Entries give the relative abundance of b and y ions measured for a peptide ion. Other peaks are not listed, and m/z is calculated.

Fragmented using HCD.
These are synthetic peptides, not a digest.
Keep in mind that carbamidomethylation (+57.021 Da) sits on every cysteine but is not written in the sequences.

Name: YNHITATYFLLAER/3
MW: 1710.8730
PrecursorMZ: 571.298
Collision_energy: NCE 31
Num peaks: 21
175.119 19 y1
244.645 3 y4(2+)
301.187 3 y5(2+)
304.162 11 y2
375.199 57 y3
401.198 1 b7(2+)
415.172 10 b3
482.730 4 b8(2+)
488.283 100 y4
506.777 1 y8(2+)
528.257 10 b4
556.264 1 b9(2+)
601.367 76 y5
629.304 5 b5
700.341 6 b6
748.435 43 y6
801.389 17 b7
911.499 7 y7
964.452 19 b8
1111.521 15 b9
1224.605 3 b10

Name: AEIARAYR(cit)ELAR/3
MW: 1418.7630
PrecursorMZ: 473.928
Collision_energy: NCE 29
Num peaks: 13
175.119 5 y1
201.087 27 b2
246.156 3 y2
359.240 7 y3
488.283 13 y4
518.288 3 y8(2+)
553.807 34 y9(2+)
610.349 100 y10(2+)
612.346 1 b6
645.368 2 y5
674.870 16 y11(2+)
775.410 2 b7
879.468 1 y7

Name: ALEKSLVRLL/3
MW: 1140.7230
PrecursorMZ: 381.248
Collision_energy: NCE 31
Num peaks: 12
132.102 4 y1
185.128 7 b2
245.186 3 y2
401.287 21 y3
414.787 6 y7(2+)
479.308 4 y8(2+)
500.355 40 y4
529.298 3 b5
613.440 29 y5
700.472 100 y6
828.567 21 y7
957.609 4 y8

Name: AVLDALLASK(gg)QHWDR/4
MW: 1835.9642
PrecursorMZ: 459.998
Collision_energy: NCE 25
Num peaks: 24
171.113 19 b2
175.119 8 y1
284.197 2 b3
290.146 6 y2
381.188 2 y8(3+)
399.224 6 b4
418.883 4 y9(3+)
456.577 2 y10(3+)
470.261 18 b5
476.225 10 y3
492.244 8 y6(2+)
535.760 47 y7(2+)
556.294 3 y13(3+)
571.279 100 y8(2+)
583.345 10 b6
613.284 12 y4
627.821 82 y9(2+)
684.363 19 y10(2+)
719.881 29 y11(2+)
741.343 8 y5
777.395 31 y12(2+)
983.481 2 y6
1070.513 4 y7
1141.550 3 y8

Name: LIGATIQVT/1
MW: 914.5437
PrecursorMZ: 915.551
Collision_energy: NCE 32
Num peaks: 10
120.066 18 y1
227.175 36 b2
284.197 39 b3
347.193 22 y3
355.234 34 b4
456.282 100 b5
460.277 4 y4
569.366 24 b6
697.424 34 b7
796.493 12 b8

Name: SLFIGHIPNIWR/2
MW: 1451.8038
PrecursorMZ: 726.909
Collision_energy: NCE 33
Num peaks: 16
175.119 15 y1
201.123 34 b2
348.192 33 b3
361.198 3 y2
496.775 8 y8(2+)
553.317 3 y9(2+)
626.851 9 y10(2+)
655.356 18 b6
683.393 3 y11(2+)
685.378 100 y5
768.440 9 b7
798.462 24 y6
935.521 21 y7
992.542 61 y8
1105.626 22 y9
1252.695 6 y10

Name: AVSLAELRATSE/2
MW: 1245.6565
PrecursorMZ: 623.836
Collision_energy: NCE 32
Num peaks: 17
148.060 9 y1
171.113 45 b2
235.092 21 y2
258.145 34 b3
371.229 7 b4
442.266 6 b5
563.278 19 y5
571.309 3 b6
588.317 2 y11(2+)
676.362 38 y6
805.405 48 y7
840.494 4 b8
876.442 100 y8
911.531 3 b9
989.526 20 y9
1012.579 6 b10
1076.558 76 y10

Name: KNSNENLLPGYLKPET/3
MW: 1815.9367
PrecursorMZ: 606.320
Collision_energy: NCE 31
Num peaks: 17
120.066 3 y1
243.145 1 b2
287.135 2 b5(2+)
344.156 16 b6(2+)
346.161 15 y3
400.698 14 b7(2+)
452.742 100 y8(2+)
474.256 14 y4
509.284 3 y9(2+)
573.263 10 b5
587.340 6 y5
687.306 47 b6
750.403 6 y6
800.390 79 b7
807.425 15 y7
904.477 71 y8
913.474 24 b8

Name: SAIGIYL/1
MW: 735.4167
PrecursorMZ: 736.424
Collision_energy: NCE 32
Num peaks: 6
159.076 6 b2
272.160 15 b3
295.165 39 y2
329.182 100 b4
442.266 17 b5
605.329 2 b6

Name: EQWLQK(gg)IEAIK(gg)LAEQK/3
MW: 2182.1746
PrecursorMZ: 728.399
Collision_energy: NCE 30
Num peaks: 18
147.113 61 y1
258.108 100 b2
275.171 34 y2
404.214 27 y3
444.188 38 b3
472.282 37 y7(2+)
475.251 58 y4
588.335 87 y5
749.933 65 y11(2+)
813.962 52 y12(2+)
830.473 83 y6
870.504 71 y13(2+)
943.557 45 y7
963.544 89 y14(2+)
1014.594 55 y8
1143.637 51 y9
1256.721 28 y10
1353.716 17 b10